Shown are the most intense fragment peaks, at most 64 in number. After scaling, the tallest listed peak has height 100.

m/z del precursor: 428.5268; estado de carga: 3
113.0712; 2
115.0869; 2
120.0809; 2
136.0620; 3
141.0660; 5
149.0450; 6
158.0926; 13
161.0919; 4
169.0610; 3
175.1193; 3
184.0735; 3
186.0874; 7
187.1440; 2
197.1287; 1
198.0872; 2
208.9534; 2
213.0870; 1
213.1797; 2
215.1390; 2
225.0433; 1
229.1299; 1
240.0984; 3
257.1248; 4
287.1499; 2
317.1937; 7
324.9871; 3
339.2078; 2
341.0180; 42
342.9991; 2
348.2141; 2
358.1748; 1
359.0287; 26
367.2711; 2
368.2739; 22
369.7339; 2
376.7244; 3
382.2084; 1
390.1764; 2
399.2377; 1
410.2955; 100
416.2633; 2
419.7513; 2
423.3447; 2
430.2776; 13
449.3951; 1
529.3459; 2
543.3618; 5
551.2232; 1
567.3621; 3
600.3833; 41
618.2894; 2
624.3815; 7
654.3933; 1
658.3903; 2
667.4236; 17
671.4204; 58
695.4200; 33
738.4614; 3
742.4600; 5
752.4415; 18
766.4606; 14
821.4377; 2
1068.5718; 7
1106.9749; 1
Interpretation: QHESSPDISHF
How sure: fairly confident
Alternative assignments: none close
Formula: C55H78N16O20
Calculated monoisotopic mass: 1282.5578 Da
Error: +0.6 ppm
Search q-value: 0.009
Protein's organism: Homo sapiens
Measured neutral mass: 1282.559 Da
Peak assignments:
y5	618.2894
b3++	198.0872
Imm-F	120.0809
y3	390.1764
y6++	358.1748
b5-H2O	551.2232
Probably mixed in: NAAGLLAAR/2 at m/z 428.75, with y1 175.1193, b2 186.0874, b3 257.1248, y3 317.1937, y4 430.2776, y5 543.3618, y6 600.3833, y7 671.4204, y8 742.4600

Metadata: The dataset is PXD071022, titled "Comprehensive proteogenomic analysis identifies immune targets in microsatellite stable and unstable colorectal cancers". The analysed material came from Homo sapiens. Recorded for this sample: material: primary tumor tissue (colon); clinical group: colorectal adenocarcinoma; extract: HLA class I peptides (W6/32 immunoprecipitation). The peptides were not produced by a protease digestion step. MS used: Orbitrap Ascend.